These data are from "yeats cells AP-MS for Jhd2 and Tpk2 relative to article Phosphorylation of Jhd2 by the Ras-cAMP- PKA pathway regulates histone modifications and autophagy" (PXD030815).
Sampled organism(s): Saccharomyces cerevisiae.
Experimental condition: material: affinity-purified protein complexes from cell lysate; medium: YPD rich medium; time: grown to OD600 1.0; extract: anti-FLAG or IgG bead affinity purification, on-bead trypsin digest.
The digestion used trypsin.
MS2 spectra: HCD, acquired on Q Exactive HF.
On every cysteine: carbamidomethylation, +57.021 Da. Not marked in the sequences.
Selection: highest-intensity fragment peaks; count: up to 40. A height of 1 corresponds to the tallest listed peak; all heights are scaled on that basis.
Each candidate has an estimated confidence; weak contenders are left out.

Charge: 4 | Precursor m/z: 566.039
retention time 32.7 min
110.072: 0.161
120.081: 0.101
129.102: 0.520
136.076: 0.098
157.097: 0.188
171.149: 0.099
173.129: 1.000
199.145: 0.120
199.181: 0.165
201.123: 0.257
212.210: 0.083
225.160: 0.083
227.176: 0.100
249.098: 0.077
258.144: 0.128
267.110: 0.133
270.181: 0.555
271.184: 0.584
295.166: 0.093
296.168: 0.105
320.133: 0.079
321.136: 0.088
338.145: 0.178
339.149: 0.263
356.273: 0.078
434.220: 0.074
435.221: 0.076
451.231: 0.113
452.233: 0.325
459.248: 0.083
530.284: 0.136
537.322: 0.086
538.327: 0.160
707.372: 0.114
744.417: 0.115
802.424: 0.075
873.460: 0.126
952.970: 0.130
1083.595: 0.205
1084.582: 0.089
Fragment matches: 110.072 [imm. H], 120.081 [imm. F], 173.129 [a2], 201.123 [b2], 258.144 [b3], 270.181 [internal IGV], 459.248 [y3], 530.284 [y4], 744.417 [y6], 802.424 [y14++], 873.460 [y7], 952.970 [y17++], 1083.595 [y9]
Plausible peptides:
  SIGVGEDGPTHQPIETLAHFR | 90%
Modified residues: none; Explained intensity: 42%; Cleavages seen: 9 of 20; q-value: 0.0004; Source protein: Transketolase 1 (TKL1, P23254); Neutral mass: 2260.127 Da; Stretches of unproven order: S1-I2, G5-D7, G8-Q12, P13-I14, T16-L17, H19-R21